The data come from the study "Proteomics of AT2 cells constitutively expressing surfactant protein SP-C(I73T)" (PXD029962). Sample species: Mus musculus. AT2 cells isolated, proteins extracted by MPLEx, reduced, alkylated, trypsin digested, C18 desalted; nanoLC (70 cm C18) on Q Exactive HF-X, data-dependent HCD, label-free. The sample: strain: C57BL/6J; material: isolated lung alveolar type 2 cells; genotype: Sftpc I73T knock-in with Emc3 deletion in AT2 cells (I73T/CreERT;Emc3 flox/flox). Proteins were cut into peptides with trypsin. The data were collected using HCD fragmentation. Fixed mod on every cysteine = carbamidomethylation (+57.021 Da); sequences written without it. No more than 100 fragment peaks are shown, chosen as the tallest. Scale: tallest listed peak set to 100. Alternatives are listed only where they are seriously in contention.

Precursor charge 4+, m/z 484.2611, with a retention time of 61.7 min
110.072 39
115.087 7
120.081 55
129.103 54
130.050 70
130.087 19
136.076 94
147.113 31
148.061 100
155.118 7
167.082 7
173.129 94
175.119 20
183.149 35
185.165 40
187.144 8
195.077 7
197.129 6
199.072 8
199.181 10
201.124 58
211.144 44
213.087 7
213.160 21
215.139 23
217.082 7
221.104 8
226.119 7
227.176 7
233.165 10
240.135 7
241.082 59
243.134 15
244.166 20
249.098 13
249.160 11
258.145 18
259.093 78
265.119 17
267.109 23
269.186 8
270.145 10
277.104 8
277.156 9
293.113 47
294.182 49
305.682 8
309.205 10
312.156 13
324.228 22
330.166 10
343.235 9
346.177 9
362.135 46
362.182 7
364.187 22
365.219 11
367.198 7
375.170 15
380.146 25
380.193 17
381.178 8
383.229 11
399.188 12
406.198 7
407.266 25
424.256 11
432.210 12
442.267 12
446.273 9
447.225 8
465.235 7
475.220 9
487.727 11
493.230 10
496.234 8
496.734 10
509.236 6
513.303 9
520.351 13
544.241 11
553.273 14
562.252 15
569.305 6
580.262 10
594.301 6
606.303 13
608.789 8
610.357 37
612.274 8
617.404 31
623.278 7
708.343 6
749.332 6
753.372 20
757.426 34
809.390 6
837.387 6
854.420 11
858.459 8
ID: LEHENPRDPQTPLIFK (almost certain, 99%)
Precursor error: +4.9 ppm | Protein: Presequence protease, mitochondrial (Pitrm1, Q8K411) | Protein positions: 184-199
Peak assignments: y1 +K = 147.11; y2 +F = 294.18; y3 +I = 407.27; y4 +L = 520.35; y5 +P = 617.40; y5^2 = 309.21; b2 +LE = 243.13; b3 +H = 380.19; b4 +E = 509.24; b5 +N = 623.28; b8^2 +PRD = 496.23; b10^2 +PQ = 608.79; b10^3 = 406.20; y1-18 = 129.10; y1-17 = 130.09; y2-17 = 277.16; b3-18 = 362.18; a2 = 215.14; imm H = 110.07; imm F = 120.08; b8^2 isotope = 496.73